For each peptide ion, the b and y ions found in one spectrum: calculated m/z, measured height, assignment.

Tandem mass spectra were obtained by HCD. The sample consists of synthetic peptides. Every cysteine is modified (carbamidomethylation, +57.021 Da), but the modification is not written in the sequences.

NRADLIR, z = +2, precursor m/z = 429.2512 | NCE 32
175.119; 849 = y1
271.151; 80 = b2
288.203; 90 = y2
401.287; 619 = y3
457.215; 999 = b4
516.314; 150 = y4
570.299; 799 = b5
587.351; 509 = y5
683.383; 330 = b6

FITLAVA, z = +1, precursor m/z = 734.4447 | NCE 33
189.123; 155 = y2
260.160; 72 = y3
261.160; 700 = b2
362.207; 999 = b3
475.292; 206 = b4
546.329; 422 = b5
645.397; 72 = b6

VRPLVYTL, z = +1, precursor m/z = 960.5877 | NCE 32
233.150; 185 = y2
256.177; 999 = b2
466.314; 206 = b4
565.382; 340 = b5
705.418; 515 = y6
728.445; 350 = b6
829.493; 319 = b7

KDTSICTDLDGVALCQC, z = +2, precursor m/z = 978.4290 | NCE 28
179.048; 689 = y1
244.129; 120 = b2
307.107; 699 = y2
467.138; 999 = y3
545.293; 310 = b5
580.222; 210 = y4
651.259; 240 = y5
688.822; 150 = b13²⁺
705.324; 160 = b6
806.371; 160 = b7
921.398; 230 = b8
1034.482; 350 = b9
1149.509; 230 = b10
1206.531; 250 = b11
1305.599; 320 = b12
1376.636; 330 = b13
1489.720; 559 = b14
1649.751; 100 = b15

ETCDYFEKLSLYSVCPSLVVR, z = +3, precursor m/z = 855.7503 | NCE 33
175.119; 210 = y1
231.098; 20 = b2
274.187; 40 = y2
335.716; 70 = y6²⁺
373.256; 40 = y3
415.731; 90 = y7²⁺
486.340; 40 = y4
573.372; 120 = y5
669.218; 30 = b5
670.425; 999 = y6
816.287; 40 = b6
830.455; 779 = y7
929.524; 240 = y8
945.329; 30 = b7
1016.556; 480 = y9
1179.619; 240 = y10
1186.509; 50 = b9
1273.541; 40 = b10
1292.703; 50 = y11
1379.735; 100 = y12
1492.819; 40 = y13

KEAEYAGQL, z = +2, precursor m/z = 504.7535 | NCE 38
132.102; 897 = y1
258.145; 205 = b2
260.160; 64 = y2
317.182; 26 = y3
329.182; 269 = b3
346.666; 77 = b6²⁺
458.225; 435 = b4
621.288; 999 = b5
692.325; 512 = b6
749.346; 256 = b7
877.405; 115 = b8